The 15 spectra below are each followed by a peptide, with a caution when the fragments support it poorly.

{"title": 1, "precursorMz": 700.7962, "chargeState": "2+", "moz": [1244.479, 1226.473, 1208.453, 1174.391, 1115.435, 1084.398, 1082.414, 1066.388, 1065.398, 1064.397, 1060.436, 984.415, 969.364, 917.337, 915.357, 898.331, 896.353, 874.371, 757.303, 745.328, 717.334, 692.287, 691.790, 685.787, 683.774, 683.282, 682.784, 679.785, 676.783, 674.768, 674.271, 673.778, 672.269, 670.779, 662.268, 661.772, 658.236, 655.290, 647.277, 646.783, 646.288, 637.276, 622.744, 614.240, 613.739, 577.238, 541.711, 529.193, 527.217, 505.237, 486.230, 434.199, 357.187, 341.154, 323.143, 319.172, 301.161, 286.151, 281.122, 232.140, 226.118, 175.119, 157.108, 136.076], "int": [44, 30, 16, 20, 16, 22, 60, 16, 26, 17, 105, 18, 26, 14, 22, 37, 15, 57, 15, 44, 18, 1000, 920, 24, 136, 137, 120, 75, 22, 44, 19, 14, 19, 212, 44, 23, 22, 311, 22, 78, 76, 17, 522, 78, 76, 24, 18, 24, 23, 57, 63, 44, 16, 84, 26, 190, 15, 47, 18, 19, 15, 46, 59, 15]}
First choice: REAEC[Carbamidomethyl]VEADSGR plus a sodium ion in place of a proton (+21.982 Da), site not determined (90%)
Peak labels: 157.11 y1-H2O | 175.12 y1 | 232.14 y2 | 286.15 b2 | 301.16 y3-H2O | 319.17 y3 | 357.19 b3 | 486.23 b4 | 527.22 y5 | 541.71 b9 2+ | 613.74 b11 2+ | 614.24 b11 2+ M+1 | 622.74 y11 2+ | 691.79 precursor-H2O 2+ | 692.29 precursor-NH3 2+ | 717.33 a6 | 745.33 b6 | 874.37 b7 | 898.33 y8-NH3 | 915.36 y8 | 1064.40 b9-H2O | 1065.40 b9-NH3 | 1082.41 b9 | 1115.44 y10 | 1208.45 b11-H2O | 1226.47 b11 | 1244.48 y11

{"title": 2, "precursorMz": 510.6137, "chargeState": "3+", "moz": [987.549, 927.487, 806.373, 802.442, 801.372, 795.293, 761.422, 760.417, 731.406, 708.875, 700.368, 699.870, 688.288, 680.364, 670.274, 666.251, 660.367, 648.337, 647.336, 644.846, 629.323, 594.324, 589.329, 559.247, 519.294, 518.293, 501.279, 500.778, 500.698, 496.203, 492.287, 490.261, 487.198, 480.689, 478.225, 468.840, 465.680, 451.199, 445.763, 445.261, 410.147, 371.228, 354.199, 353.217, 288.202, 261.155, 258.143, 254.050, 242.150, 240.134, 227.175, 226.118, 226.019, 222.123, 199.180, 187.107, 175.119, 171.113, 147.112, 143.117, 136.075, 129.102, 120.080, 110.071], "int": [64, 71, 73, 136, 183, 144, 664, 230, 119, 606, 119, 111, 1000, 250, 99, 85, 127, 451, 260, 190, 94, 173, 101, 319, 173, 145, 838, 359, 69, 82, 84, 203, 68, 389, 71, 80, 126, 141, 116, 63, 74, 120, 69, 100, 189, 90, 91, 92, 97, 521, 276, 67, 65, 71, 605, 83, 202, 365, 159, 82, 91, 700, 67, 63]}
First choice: LGATAEK[Carbamidomethyl]AAAVGTANK (85%)
Peak labels: 129.10 y1-H2O | 143.12 a2 | 147.11 y1 | 171.11 b2 | 240.13 VGT-H2O internal | 242.15 b3 | 258.14 VGT internal | 261.16 y2 | 490.26 y5 | 589.33 y6 | 594.32 y12 2+ | 644.85 y13 2+ | 660.37 y7 | 680.36 y14 2+ | 699.87 y15-H2O 2+ | 700.37 y15-NH3 2+ | 708.88 y15 2+ | 731.41 y8 | 802.44 y9 | 987.55 y10

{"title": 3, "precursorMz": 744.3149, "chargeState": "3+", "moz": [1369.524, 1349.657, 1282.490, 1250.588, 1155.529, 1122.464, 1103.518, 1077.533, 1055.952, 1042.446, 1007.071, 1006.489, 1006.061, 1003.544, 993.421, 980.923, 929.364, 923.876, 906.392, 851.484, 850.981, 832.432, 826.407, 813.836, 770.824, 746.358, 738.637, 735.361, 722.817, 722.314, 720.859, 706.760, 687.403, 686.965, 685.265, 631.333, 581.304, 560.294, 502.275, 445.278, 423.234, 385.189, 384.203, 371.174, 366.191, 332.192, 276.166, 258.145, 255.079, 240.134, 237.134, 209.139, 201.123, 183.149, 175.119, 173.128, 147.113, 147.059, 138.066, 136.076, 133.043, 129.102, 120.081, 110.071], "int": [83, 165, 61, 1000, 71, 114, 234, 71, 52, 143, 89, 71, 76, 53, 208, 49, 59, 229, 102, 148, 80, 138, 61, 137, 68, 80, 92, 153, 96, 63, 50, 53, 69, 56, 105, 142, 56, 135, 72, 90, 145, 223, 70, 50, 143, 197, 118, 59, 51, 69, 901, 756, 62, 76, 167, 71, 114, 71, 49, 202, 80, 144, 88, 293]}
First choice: C[Propionamide]PIGYSGLSC[Carbamidomethyl]ESC[Carbamidomethyl]DAHFTR (70%)
Peak labels: 110.07 Imm-H | 120.08 Imm-F | 133.04 Imm-C(cam) | 136.08 Imm-Y | 147.06 a1 | 175.12 y1 | 240.13 SGL-H2O internal | 258.15 SGL internal | 276.17 y2 | 385.19 b3 | 423.23 y3 | 560.29 y4 | 631.33 y5 | 685.27 y11 2+ | 738.64 precursor-NH3 3+ | 746.36 y6 | 813.84 y14 2+ | 906.39 y7 | 923.88 y16 2+ | 993.42 y8 | 1122.46 y9 | 1282.49 y10 | 1369.52 y11

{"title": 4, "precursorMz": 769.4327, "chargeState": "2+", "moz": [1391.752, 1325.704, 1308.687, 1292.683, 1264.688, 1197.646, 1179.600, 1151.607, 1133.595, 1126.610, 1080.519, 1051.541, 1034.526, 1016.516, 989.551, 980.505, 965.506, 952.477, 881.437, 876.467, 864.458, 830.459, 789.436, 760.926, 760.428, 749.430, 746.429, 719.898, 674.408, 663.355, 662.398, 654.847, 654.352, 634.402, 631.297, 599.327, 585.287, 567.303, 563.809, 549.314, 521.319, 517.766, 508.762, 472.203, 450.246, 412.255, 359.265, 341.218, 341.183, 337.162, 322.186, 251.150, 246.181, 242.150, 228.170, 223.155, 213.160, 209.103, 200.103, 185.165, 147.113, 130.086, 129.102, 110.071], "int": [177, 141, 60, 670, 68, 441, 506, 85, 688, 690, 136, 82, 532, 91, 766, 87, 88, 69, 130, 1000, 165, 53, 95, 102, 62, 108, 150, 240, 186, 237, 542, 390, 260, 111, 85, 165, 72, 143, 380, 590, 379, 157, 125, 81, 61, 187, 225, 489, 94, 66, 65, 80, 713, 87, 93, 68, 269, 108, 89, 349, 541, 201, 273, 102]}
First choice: VLQAHISDTS[Formyl]VIVK (75%); else VLQAHISDT[Formyl]SVIVK (15%)
Peak labels (top candidate): 110.07 Imm-H | 129.10 y1-H2O | 130.09 y1-NH3 | 147.11 y1 | 185.17 a2 | 200.10 QA internal | 209.10 AH internal | 213.16 b2 | 223.16 HI-CO internal | 228.17 y2-H2O | 242.15 LQ internal | 246.18 y2 | 251.15 HI internal | 322.19 AHI internal | 337.16 QAH internal | 341.22 b3 | 359.27 y3 | 412.26 b4 | 450.25 LQAH internal | 521.32 a5 | 549.31 b5 | 563.81 y10 2+ | 599.33 y11 2+ | 634.40 a6 | 654.35 y12-H2O 2+ | 654.85 y12-NH3 2+ | 662.40 b6 | 663.36 y12 2+ | 674.41 y6 | 719.90 y13 2+ | 749.43 b7 | 760.43 precursor-H2O 2+ | 760.93 precursor-NH3 2+ | 789.44 y7 | 864.46 b8 | 876.47 y8 | 965.51 b9 | 989.55 y9 | 1126.61 y10 | 1151.61 a11 | 1179.60 b11 | 1197.65 y11 | 1264.69 a12 | 1292.68 b12 | 1308.69 y12-NH3 | 1325.70 y12 | 1391.75 b13

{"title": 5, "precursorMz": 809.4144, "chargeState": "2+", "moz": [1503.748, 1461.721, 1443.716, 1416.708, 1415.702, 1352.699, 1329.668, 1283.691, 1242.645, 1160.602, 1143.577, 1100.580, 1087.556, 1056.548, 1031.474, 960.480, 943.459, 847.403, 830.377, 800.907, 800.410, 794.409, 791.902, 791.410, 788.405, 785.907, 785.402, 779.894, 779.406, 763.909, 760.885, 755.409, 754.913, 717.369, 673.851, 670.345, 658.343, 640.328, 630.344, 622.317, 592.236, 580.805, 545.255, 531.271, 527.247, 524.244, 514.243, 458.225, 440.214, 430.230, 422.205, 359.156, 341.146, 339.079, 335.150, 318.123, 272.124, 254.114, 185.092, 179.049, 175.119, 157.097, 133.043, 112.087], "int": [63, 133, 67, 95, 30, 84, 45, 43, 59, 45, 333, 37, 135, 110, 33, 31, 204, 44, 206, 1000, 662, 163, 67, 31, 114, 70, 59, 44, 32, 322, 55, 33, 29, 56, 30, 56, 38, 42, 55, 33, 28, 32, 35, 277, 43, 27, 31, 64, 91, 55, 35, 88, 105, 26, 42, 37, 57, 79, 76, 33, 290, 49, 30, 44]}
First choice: PSSSVSLLC[Carbamidomethyl]RPVC[Carbamidomethyl]R (99%)
Peak labels: 112.09 Imm-R-NH3 | 133.04 Imm-C(cam) | 157.10 a2 | 175.12 y1 | 185.09 b2 | 254.11 b3-H2O | 272.12 b3 | 318.12 y2-NH3 | 335.15 y2 | 341.15 b4-H2O | 359.16 b4 | 430.23 a5 | 440.21 b5-H2O | 458.23 b5 | 514.24 y4-NH3 | 527.25 b6-H2O | 531.27 y4 | 545.26 b6 | 580.81 y9 2+ | 630.34 y10 2+ | 640.33 b7-H2O | 658.34 b7 | 670.35 y5-NH3 | 673.85 y11 2+ | 717.37 y12 2+ | 760.89 y13 2+ | 800.41 precursor-H2O 2+ | 800.91 precursor-NH3 2+ | 830.38 y6-NH3 | 847.40 y6 | 943.46 y7-NH3 | 960.48 y7 | 1056.55 y8-NH3 | 1087.56 b10 | 1143.58 y9-NH3 | 1160.60 y9 | 1242.65 y10-NH3 | 1329.67 y11-NH3 | 1416.71 y12-NH3 | 1443.72 b13 | 1503.75 y13-NH3

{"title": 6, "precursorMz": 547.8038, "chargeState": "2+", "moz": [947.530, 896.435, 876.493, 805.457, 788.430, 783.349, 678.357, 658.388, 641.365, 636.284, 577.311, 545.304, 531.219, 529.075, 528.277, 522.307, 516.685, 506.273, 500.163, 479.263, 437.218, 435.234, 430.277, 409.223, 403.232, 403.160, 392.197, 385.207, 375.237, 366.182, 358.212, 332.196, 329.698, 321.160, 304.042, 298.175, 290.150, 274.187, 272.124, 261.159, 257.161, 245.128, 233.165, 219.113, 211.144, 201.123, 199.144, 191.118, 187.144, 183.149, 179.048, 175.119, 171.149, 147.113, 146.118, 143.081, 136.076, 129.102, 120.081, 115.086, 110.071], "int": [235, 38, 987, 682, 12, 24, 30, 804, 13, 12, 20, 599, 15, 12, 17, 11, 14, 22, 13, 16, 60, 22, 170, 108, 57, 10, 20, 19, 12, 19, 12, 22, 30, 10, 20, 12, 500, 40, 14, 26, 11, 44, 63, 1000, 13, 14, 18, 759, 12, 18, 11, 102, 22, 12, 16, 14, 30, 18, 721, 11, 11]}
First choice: FAAFIDK[Formyl]VR (90%)
Peak labels: 115.09 AA-CO internal | 120.08 Imm-F | 143.08 AA internal | 175.12 y1 | 191.12 a2 | 219.11 b2 | 233.17 FI-CO internal | 257.16 y2-NH3 | 261.16 FI internal | 272.12 DK[Formyl] internal | 274.19 y2 | 290.15 b3 | 329.70 y5 2+ | 332.20 AFI internal | 385.21 IDK[Formyl] internal | 403.23 y6 2+ | 409.22 a4 | 430.28 y3 | 437.22 b4 | 528.28 y4-NH3 | 545.30 y4 | 641.37 y5-NH3 | 658.39 y5 | 788.43 y6-NH3 | 805.46 y6 | 876.49 y7 | 947.53 y8

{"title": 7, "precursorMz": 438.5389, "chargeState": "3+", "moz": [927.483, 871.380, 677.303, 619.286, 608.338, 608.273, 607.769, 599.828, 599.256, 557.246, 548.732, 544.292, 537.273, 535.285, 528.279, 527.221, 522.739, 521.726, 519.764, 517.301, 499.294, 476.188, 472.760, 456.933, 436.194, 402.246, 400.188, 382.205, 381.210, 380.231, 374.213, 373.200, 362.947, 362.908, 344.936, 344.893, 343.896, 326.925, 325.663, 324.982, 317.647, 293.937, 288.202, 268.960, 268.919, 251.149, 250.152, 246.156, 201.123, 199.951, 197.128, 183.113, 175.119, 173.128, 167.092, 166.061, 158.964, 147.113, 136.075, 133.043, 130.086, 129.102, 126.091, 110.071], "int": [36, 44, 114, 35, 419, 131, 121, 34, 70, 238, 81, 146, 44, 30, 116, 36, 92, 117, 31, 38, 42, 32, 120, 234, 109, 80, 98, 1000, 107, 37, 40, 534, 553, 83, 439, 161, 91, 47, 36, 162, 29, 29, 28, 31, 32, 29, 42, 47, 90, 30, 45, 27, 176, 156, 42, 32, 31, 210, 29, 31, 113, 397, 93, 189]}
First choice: VTAGNH[Carbamidomethyl]C[Carbamidomethyl]DNLR (75%)
Peak labels: 110.07 Imm-H | 133.04 Imm-C(cam) | 173.13 a2 | 175.12 y1 | 183.11 b2-H2O | 201.12 b2 | 288.20 y2 | 402.25 y3 | 436.19 y6 2+ | 521.73 y8 2+ | 548.73 y9-NH3 2+ | 557.25 y9 2+ | 599.26 y10-NH3 2+ | 607.77 y10 2+ | 608.27 y10 2+ M+1 | 677.30 y5 | 871.38 y6

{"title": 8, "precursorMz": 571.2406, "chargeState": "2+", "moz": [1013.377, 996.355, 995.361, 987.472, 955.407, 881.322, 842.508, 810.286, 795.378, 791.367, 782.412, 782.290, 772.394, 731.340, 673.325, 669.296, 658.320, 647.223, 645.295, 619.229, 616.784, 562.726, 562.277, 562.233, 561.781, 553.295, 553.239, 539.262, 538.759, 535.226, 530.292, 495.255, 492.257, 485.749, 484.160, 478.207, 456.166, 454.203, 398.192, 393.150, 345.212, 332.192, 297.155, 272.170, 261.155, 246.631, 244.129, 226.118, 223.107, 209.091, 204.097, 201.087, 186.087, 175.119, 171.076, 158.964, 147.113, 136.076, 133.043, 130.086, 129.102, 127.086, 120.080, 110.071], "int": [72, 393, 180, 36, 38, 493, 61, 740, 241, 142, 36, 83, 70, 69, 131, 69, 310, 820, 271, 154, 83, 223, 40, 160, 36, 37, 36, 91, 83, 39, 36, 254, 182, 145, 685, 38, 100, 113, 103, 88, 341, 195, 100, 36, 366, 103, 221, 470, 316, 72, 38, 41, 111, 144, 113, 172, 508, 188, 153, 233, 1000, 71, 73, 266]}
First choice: [Formyl]-GTC[Carbamidomethyl]HYYANK (65%); else GT[Formyl]C[Carbamidomethyl]HYYANK (25%)
Peak labels (top candidate): 110.07 Imm-H | 129.10 y1-H2O | 130.09 y1-NH3 | 133.04 Imm-C(cam) | 136.08 Imm-Y | 147.11 y1 | 186.09 AN internal | 244.13 y2-NH3 | 261.16 y2 | 332.19 y3 | 398.19 y6 2+ | 456.17 a4 | 478.21 y7 2+ | 484.16 b4 | 495.26 y4 | 535.23 HYYA internal | 562.23 precursor-H2O 2+ | 562.73 precursor-NH3 2+ | 619.23 a5 | 647.22 b5 | 658.32 y5 | 782.29 a6 | 795.38 y6 | 810.29 b6 | 881.32 b7 | 955.41 y7 | 995.36 b8

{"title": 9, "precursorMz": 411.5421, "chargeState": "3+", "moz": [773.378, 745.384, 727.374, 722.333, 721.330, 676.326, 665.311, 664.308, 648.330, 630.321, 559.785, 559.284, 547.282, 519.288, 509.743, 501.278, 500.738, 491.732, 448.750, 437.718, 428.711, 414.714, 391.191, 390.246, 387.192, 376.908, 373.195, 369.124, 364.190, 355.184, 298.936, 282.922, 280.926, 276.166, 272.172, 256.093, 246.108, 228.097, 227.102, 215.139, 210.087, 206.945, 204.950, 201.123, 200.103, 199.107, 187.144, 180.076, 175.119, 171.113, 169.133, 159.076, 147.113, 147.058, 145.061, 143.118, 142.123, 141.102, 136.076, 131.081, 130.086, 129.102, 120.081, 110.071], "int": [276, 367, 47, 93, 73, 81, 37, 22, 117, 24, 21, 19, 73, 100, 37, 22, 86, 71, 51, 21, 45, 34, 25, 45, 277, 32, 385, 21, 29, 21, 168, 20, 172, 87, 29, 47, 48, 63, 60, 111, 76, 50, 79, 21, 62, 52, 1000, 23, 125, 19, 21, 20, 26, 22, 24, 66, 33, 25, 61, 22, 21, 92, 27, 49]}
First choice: TLSGT[Formyl]PEESKR (70%); else TLS[Formyl]GTPEESKR (20%)
Peak labels (top candidate): 145.06 SG internal | 175.12 y1 | 187.14 a2 | 199.11 T[Formyl]P-CO internal | 201.12 LS internal | 215.14 b2 | 227.10 T[Formyl]P internal | 364.19 y6-H2O 2+ | 373.20 y6 2+ | 390.25 y3 | 428.71 y7-H2O 2+ | 437.72 y7 2+ | 500.74 y9-H2O 2+ | 501.28 y4-H2O | 509.74 y9 2+ | 519.29 y4 | 630.32 y5-H2O | 648.33 y5 | 727.37 y6-H2O | 745.38 y6

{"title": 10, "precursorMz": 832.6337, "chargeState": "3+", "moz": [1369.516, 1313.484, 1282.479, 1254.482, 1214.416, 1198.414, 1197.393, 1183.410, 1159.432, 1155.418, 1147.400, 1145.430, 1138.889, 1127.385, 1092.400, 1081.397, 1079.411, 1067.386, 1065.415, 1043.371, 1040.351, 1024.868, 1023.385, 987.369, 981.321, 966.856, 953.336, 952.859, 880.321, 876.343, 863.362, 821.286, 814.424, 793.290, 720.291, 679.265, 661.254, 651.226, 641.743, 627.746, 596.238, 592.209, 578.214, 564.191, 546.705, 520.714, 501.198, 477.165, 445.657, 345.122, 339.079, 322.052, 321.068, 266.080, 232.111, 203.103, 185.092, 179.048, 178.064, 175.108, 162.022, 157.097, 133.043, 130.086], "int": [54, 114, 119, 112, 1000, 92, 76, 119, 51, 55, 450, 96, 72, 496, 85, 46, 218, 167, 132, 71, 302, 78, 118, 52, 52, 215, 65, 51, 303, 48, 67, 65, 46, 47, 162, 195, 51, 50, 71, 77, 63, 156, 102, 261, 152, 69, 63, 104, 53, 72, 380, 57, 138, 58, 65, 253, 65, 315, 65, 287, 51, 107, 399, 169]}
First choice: TTC[Carbamidomethyl]C[Carbamidomethyl]RPSC[Carbamidomethyl]C[Carbamidomethyl]VSSC[Carbamidomethyl]C[Carbamidomethyl]RPQC[Carbamidomethyl]C[Carbamidomethyl] (99%)
Peak labels: 133.04 Imm-C(cam) | 175.11 a2 | 179.05 y1 | 185.09 b2-H2O | 203.10 b2 | 321.07 y2-H2O | 339.08 y2 | 345.12 b3-H2O | 564.19 y4 | 578.21 TC[Carbamidomethyl]C[Carbamidomethyl]R internal | 592.21 b9 2+ | 641.74 b10 2+ | 661.25 b5-H2O | 679.27 b5 | 720.29 y5 | 880.32 y6 | 966.86 b15 2+ | 987.37 y15 2+ | 1023.39 b8 | 1040.35 y7 | 1067.39 y16 2+ | 1079.41 b17 2+ | 1127.39 y8 | 1138.89 y17-NH3 2+ | 1147.40 y17 2+ | 1155.42 a9 | 1159.43 b18 2+ | 1183.41 b9 | 1197.39 y9-NH3 | 1214.42 y9 | 1254.48 a10 | 1282.48 b10 | 1313.48 y10 | 1369.52 b11

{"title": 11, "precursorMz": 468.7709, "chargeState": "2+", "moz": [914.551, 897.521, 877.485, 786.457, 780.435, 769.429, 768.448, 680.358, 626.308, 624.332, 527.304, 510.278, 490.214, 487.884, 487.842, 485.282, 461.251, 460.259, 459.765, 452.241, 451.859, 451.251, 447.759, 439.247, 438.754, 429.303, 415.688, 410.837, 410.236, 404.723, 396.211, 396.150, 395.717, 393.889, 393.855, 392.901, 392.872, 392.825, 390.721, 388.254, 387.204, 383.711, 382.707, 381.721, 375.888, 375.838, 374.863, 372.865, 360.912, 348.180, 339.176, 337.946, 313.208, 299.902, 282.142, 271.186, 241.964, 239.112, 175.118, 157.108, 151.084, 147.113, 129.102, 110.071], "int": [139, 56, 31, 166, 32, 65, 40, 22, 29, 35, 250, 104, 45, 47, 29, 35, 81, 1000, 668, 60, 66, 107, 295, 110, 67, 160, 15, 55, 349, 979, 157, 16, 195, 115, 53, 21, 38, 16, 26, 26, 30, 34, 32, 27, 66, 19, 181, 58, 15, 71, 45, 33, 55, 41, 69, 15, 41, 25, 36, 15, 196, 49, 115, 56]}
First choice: RRVDQLK + a sodium ion in place of a proton (+21.982 Da) (site open) (35%)
Peak labels: 129.10 y1-H2O | 147.11 y1 | 313.21 b2 | 339.18 b5 2+ | 387.20 b6-NH3 2+ | 388.25 y3 | 390.72 y6 2+ | 395.72 b6 2+ | 459.77 precursor-H2O 2+ | 460.26 precursor-NH3 2+ | 624.33 y5 | 780.44 y6

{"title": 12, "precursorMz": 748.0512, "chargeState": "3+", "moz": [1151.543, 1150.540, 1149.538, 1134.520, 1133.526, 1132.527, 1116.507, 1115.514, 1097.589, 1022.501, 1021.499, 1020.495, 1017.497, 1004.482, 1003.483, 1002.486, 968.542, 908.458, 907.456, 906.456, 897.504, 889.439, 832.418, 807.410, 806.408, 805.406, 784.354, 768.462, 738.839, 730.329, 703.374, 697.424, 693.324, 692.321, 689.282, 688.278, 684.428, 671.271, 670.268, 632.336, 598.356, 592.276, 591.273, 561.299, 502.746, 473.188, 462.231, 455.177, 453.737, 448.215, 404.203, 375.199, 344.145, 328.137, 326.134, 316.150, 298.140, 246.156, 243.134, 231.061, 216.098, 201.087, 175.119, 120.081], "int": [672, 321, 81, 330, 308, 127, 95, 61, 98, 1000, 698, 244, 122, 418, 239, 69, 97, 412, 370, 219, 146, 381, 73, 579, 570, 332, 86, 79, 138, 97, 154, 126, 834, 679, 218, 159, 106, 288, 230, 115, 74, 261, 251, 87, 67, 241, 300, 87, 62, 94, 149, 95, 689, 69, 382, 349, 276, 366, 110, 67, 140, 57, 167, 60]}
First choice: AK[Methyl]LEAAVAEAEQQGEAALSDAR (30%); else AKLE[Methyl]AAVAEAEQQGEAALSDAR (10%)
Peak labels (top candidate): 175.12 y1 | 216.10 y4-NH3 2+ | 246.16 y2 | 448.22 y4 | 561.30 y5 | 598.36 b6 | 632.34 y6 | 697.42 b7 | 703.37 y7 | 768.46 b8 | 832.42 y8 | 889.44 y9 | 897.50 b9 | 968.54 b10 | 1017.50 y10 | 1097.59 b11

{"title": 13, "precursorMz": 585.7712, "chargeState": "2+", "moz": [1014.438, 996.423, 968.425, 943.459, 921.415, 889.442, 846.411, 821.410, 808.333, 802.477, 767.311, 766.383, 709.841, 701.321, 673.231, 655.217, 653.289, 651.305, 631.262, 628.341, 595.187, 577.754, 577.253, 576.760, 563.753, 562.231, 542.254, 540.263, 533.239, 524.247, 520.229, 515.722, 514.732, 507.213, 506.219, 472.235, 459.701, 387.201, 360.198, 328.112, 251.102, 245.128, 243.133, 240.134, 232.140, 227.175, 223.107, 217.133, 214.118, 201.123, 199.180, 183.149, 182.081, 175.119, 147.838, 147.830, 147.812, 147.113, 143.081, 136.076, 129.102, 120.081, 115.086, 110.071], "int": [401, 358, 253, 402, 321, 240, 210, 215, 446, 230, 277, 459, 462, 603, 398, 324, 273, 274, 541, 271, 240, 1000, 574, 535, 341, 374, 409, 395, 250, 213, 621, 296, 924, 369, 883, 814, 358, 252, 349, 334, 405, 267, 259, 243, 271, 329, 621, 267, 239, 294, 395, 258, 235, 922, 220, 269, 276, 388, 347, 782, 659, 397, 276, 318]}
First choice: AAPFLEC[Carbamidomethyl]QGR with a sodium ion in place of a proton (+21.982 Da); the site is not settled (90%)
Peak labels: 115.09 a2 | 120.08 Imm-F | 143.08 b2 | 175.12 y1 | 232.14 y2 | 240.13 b3 | 360.20 y3 | 387.20 b4 | 506.22 y8-NH3 2+ | 514.73 y8 2+ | 520.23 y4 | 576.76 precursor-H2O 2+ | 577.25 precursor-NH3 2+ | 651.31 b6 | 767.31 y6-NH3 | 968.43 a9 | 996.42 b9

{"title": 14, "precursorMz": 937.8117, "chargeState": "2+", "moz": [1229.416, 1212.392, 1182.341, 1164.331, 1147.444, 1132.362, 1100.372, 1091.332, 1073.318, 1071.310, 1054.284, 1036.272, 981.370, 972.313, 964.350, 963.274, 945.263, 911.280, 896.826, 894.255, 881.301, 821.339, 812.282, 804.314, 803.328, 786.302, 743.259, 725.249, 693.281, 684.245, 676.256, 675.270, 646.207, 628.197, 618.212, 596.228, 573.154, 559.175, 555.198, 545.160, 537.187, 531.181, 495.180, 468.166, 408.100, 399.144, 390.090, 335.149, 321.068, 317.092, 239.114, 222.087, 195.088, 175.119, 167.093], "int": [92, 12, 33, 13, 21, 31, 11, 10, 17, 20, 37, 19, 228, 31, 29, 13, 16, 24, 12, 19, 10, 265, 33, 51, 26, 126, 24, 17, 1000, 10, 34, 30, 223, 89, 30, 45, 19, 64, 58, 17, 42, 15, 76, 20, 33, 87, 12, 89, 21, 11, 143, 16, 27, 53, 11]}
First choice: THC[Carbamidomethyl]C[Carbamidomethyl]SPC[Trioxidation]C[Carbamidomethyl]QPTC[Carbamidomethyl]C[Carbamidomethyl]R (90%)
Peak labels: 175.12 y1 | 239.11 b2 | 321.07 C[Carbamidomethyl]C[Carbamidomethyl] internal | 335.15 y2 | 390.09 C[Carbamidomethyl]C[Carbamidomethyl]S-H2O internal | 399.14 b3 | 408.10 C[Carbamidomethyl]C[Carbamidomethyl]S internal | 495.18 y3 | 531.18 a4 | 545.16 HC[Carbamidomethyl]C[Carbamidomethyl]S internal | 559.18 b4 | 596.23 y4 | 618.21 a5 | 628.20 b5-H2O | 646.21 b5 | 675.27 y5-H2O | 676.26 y5-NH3 | 693.28 y5 | 725.25 b6-H2O | 743.26 b6 | 803.33 y6-H2O | 804.31 y6-NH3 | 821.34 y6 | 894.26 b7 | 964.35 y7-NH3 | 981.37 y7 | 1036.27 b8-H2O | 1054.28 b8 | 1132.36 y8 | 1164.33 b9-H2O | 1182.34 b9 | 1212.39 y9-NH3 | 1229.42 y9

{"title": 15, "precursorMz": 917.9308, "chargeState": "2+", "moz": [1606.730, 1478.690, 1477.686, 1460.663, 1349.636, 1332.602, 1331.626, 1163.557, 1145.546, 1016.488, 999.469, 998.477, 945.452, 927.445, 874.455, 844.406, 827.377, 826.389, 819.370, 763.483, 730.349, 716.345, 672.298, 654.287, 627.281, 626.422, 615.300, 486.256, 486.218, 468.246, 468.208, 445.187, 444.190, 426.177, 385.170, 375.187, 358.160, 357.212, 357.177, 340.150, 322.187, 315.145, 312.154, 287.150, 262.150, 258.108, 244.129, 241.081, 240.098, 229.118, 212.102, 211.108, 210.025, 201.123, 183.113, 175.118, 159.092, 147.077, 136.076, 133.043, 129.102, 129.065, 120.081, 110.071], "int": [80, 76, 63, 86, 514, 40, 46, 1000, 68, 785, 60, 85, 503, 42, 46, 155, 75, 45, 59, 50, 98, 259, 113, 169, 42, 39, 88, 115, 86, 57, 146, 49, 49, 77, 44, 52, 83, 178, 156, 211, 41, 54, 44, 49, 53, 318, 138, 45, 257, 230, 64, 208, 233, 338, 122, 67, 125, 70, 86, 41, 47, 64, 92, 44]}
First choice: EVEQWFATQTEELN[Ammonia-loss]K (75%)
Peak labels: 120.08 Imm-F | 129.10 y1-H2O | 159.09 Imm-W | 201.12 a2 | 211.11 b2-H2O | 229.12 b2 | 240.10 EQ-H2O internal | 244.13 y2 | 258.11 EQ internal | 287.15 QW-CO internal | 315.15 QW internal | 340.15 b3-H2O | 357.18 VEQ internal | 357.21 y3 | 358.16 b3 | 426.18 EQW-H2O internal | 444.19 EQW internal | 468.21 b4-H2O | 468.25 y4-H2O | 486.22 b4 | 486.26 y4 | 615.30 y5 | 654.29 b5-H2O | 672.30 b5 | 716.35 y6 | 730.35 y12-H2O 2+ | 819.37 b6 | 826.39 y7-H2O | 827.38 y7-NH3 | 844.41 y7 | 927.45 y8-H2O | 945.45 y8 | 998.48 y9-H2O | 999.47 y9-NH3 | 1016.49 y9 | 1145.55 y10-H2O | 1163.56 y10 | 1331.63 y11-H2O | 1332.60 y11-NH3 | 1349.64 y11 | 1460.66 y12-NH3 | 1477.69 y12 | 1478.69 y12 M+1 | 1606.73 y13

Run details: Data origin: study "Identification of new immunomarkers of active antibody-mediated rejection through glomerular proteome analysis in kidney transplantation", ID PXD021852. Source species: Homo sapiens. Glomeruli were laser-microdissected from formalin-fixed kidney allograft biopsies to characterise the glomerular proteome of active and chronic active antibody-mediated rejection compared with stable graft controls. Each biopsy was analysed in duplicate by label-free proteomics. Digestion: trypsin. The measurements were made on Orbitrap Fusion Lumos.